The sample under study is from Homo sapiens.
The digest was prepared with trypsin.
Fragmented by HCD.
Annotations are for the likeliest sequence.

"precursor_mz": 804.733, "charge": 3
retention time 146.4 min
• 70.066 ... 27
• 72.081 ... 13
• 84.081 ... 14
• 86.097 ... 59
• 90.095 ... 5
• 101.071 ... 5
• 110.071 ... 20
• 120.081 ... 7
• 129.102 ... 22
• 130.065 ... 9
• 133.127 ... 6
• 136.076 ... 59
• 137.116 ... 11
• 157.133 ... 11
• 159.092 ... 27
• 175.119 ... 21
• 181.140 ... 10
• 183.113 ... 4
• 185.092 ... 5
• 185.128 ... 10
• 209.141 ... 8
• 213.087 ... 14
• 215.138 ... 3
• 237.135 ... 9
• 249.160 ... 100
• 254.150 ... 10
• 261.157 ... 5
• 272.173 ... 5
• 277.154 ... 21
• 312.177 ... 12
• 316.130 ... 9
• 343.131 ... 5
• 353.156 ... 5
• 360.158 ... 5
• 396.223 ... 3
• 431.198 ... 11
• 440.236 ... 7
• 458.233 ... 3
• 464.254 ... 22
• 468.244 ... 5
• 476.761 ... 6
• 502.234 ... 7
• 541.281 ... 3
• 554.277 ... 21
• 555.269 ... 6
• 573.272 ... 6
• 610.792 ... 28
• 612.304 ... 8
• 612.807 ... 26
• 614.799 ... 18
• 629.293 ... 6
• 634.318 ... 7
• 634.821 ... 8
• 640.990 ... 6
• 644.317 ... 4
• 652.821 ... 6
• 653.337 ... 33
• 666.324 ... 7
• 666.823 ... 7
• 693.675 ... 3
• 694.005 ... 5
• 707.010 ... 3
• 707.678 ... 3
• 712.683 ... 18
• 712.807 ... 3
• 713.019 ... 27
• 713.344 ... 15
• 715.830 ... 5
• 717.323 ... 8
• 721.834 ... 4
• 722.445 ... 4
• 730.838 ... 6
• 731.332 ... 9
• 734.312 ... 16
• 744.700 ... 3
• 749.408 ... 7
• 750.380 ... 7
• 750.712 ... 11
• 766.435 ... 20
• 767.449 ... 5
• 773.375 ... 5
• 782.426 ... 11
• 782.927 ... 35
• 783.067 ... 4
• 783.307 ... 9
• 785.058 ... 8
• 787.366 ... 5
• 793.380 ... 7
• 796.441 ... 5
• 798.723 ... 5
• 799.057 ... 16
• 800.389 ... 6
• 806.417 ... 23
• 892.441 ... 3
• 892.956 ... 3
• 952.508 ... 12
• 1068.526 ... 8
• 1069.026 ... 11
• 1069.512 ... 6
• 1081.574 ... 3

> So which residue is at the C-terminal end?
It is arginine (R).

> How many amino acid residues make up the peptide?
It has 20 residues.

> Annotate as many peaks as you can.
175.119 y1 +R, 312.177 y2 +H, 440.236 y3 +Q, 554.277 y4 +N, 653.337 y5 +V, 766.435 y6 +L, 952.508 y7 +W, 476.761 y7++, 1081.574 y8 +E, 541.281 y8++, 634.318 y9++ +W, 892.441 y14++, 693.675 y17+++ +TGH, 1068.526 y18++ +G, 712.683 y18+++, 750.380 y19+++ +I, 277.154 b2 +YI, 629.293 b6, 573.272 b11++, 666.324 b12++ +W, 730.838 b13++ +E, 749.408 y6-NH3, 468.244 y7-NH3++, 721.834 b13-H2O++, 249.160 a2, 798.723 p-H2O+++, 799.057 p-NH3+++, 316.130 internal-WE, 353.156 internal-GTGH, 72.081 imm(V), 84.081 imm(K-NH3), 86.097 imm(L/I), 101.071 imm(Q), 110.071 imm(H), 136.076 imm(Y), 159.092 imm(W), 634.821 y9++ 13C, 666.823 b12++ 13C, 694.005 y17+++ 13C, 713.019 y18+++ 13C, 750.712 y19+++ 13C, 1069.026 y18++ 13C

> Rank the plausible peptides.
YIGTGHADTTKWEWLVNQHR, probability 99%